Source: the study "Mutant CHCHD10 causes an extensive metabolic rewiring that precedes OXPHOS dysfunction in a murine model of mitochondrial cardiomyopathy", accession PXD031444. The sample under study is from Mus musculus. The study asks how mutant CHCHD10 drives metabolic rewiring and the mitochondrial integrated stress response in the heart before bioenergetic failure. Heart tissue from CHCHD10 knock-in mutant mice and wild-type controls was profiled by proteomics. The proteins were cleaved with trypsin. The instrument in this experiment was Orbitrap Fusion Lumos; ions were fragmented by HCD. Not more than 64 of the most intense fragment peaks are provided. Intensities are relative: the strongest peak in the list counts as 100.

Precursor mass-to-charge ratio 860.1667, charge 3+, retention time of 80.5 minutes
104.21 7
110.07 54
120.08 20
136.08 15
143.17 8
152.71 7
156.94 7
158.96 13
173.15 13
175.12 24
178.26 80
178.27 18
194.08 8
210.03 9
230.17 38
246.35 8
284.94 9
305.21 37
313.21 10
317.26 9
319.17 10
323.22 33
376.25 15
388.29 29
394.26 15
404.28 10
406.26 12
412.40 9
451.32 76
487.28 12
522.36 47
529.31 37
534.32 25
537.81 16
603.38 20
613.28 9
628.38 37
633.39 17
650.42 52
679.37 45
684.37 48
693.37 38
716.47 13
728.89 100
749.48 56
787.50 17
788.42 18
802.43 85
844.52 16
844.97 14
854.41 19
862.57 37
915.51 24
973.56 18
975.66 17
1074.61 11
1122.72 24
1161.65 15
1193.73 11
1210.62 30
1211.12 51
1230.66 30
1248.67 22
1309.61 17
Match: (tmtpro)-AINIAGETSSHAFLLVQAK(tmtpro), 99%
Molecular formula: C104[13C]14H194N26[15N]4O33
Mass error: +0.3 ppm
Share of listed intensity explained: 55%
Annotation:
mz,ion
110.07,imm. H
120.08,imm. F
305.21,tag ion
376.25,b1
451.32,y1
522.36,y2
603.38,b3
633.39,y3-NH3
650.42,y3
684.37,b11-H2O++
693.37,b11++
716.47,b4
728.89,b12++
749.48,y4
787.50,b5
802.43,b13++
844.52,b6
862.57,y5
915.51,b15++
973.56,b7
975.66,y6
1074.61,b8
1122.72,y7
1161.65,b9
1230.66,b10-H2O
1248.67,b10